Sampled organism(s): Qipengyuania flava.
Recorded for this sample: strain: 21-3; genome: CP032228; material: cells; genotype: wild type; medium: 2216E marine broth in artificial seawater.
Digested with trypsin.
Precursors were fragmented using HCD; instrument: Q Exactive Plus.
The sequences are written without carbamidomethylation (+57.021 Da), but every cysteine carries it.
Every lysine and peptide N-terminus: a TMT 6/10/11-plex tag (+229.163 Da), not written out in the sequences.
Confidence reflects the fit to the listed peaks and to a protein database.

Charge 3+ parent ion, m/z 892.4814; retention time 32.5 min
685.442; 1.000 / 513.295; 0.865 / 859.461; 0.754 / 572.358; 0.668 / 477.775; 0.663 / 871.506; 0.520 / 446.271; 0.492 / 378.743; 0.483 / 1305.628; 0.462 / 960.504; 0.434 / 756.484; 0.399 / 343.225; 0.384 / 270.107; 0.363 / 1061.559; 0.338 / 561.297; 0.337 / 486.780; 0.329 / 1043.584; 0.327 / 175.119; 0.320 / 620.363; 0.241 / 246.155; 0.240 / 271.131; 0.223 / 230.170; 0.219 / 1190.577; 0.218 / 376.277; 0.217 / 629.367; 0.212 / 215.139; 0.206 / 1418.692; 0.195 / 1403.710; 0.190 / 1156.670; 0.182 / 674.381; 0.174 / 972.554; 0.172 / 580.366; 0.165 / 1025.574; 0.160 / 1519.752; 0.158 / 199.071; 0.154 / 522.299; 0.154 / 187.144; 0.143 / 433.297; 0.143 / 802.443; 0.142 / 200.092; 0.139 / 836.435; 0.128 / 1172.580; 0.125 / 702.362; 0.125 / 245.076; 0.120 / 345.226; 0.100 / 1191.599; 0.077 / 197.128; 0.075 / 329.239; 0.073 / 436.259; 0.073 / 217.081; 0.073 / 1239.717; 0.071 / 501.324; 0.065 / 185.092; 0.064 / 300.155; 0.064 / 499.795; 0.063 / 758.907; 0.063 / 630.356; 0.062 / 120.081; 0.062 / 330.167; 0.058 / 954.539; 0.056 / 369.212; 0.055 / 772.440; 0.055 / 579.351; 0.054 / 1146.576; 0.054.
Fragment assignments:
* 175.119 = y1
* 246.155 = y2
* 345.226 = y3
* 446.271 = y4
* 561.297 = y5
* 674.381 = y6
* 802.443 = y7
* 859.461 = y8
* 960.504 = y9
* 1061.559 = y10
* 1305.628 = y12
* 1418.692 = y13
* 1519.752 = y14
* 329.239 = b1
* 501.324 = b3
* 572.358 = b4
* 685.442 = b5
* 756.484 = b6
* 871.506 = b7
* 972.554 = b8
* 1043.584 = b9
* 1156.670 = b10
* 1172.580 = y11-H2O
* 954.539 = b8-H2O
* 1025.574 = b9-H2O
* 1239.717 = b11-H2O
* 187.144 = internal LT-CO
* 197.128 = internal LT-H2O
* 199.071 = internal DT-H2O
* 215.139 = internal LT
* 217.081 = internal DT
* 245.076 = internal DE
* 300.155 = internal LAD
* 330.167 = internal TLD
* 230.170 = intact tag
Interpretation: VATALADTALTLDETTGQLDTVAR
Est. probability: 0.99
PTMs: only the fixed ones | Formula: C111[13C]4H196N29[15N]O42 | Monoisotopic mass: 2674.4228 Da | Precursor error: -0.2 ppm | Intensity explained: 61% | Backbone bonds with an ion: 21 of 23 | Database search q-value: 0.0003